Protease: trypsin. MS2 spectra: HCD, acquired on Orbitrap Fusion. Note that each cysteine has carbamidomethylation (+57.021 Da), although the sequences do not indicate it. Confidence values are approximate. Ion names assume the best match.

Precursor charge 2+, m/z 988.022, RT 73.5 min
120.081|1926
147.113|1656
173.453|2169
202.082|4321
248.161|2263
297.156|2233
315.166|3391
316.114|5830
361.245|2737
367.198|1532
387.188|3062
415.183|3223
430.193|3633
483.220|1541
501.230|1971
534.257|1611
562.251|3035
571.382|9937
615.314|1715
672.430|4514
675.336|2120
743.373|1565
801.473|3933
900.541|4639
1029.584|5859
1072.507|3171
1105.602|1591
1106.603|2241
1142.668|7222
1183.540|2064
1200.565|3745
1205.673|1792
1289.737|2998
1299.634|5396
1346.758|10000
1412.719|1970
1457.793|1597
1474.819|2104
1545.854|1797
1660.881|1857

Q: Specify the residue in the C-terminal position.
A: K (lysine).

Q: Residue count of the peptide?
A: Residue count: 18.

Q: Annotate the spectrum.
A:
- imm(F), 120.081
- y1, 147.113
- b2, 202.082
- y2, 248.161
- b3-H2O, 297.156
- b3, 315.166
- y3, 361.245
- internal SLDA, 387.188
- b4, 430.193
- b5-H2O, 483.220
- b5, 501.230
- y5, 571.382
- y6, 672.430
- y7, 801.473
- y8, 900.541
- y9, 1029.584
- y10, 1142.668
- y11, 1289.737
- y12, 1346.758
- y13-NH3, 1457.793
- y13, 1474.819
- y14, 1545.854
- y15, 1660.881

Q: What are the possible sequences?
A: NSLDAQGFLEVETPILTK
Confidence in the match: 0.99
Probable co-eluting peptide: AEDVFIVQNNTGATFGYK (2+, m/z 987.49): b3 316.114, y3 367.198, b4 415.183, b5 562.251, y5 615.314, b6 675.336, y7 743.373, y10 1072.507, y11 1200.565, y12 1299.634, y13 1412.719